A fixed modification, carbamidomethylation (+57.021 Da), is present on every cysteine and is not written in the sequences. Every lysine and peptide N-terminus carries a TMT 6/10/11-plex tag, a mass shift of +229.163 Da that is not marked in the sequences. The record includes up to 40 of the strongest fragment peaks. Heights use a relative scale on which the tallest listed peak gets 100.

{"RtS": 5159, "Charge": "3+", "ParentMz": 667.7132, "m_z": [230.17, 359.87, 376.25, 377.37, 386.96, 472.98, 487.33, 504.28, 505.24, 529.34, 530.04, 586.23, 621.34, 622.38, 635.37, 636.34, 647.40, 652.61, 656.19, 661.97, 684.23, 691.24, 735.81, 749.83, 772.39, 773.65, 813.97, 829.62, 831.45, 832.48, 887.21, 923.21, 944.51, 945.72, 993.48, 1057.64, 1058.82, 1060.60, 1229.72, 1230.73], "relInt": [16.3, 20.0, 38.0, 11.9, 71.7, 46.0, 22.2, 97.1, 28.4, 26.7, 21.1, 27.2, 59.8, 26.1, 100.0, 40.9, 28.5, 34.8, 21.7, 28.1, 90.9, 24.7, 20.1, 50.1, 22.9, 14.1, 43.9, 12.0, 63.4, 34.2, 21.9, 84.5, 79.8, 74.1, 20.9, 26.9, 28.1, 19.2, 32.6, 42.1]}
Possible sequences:
  DYLPILLGDHMQK, high, 99%
Formula: C86[13C]8H151N19[15N]2O24S; Monoisotopic mass: 2000.1171 Da; Error: +0.4 ppm; Intensity explained: 68%; Bonds covered: 7 of 12; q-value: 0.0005; From protein: Lactoperoxidase (LPO, P22079); Residues: 428-440
Fragment annotation:
y1: 376.25
y2: 504.28
y3: 635.37
y4: 772.39
y4++: 386.96
y8++: 586.23
y10++: 691.24
b3: 621.34
b4++: 359.87
b5: 831.45
b9: 1229.72
b10++: 684.23
b11++: 749.83
y2-NH3: 487.33
y6++ or b6++: 472.98
y7++ or b7++: 529.34
y6 or b6: 944.51
b7 or y7: 1057.64
parent-H2O+++: 661.97
y1 isotope: 377.37
y2 isotope: 505.24
b3 isotope: 622.38
y3 isotope: 636.34
b5 isotope: 832.48

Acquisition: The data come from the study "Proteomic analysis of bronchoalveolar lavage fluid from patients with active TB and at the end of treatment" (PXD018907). Species: Homo sapiens. Sample conditions: material: bronchoalveolar lavage fluid supernatant; mixed groups: active TB pretreatment and end of treatment in one TMT set; extract: albumin and IgG depleted, C18 StageTip fractionated peptides; fraction: fraction 8. Protease: trypsin. Instrument: Orbitrap Fusion Lumos, CID. MS2 resolution: low (0.5 m/z tolerance).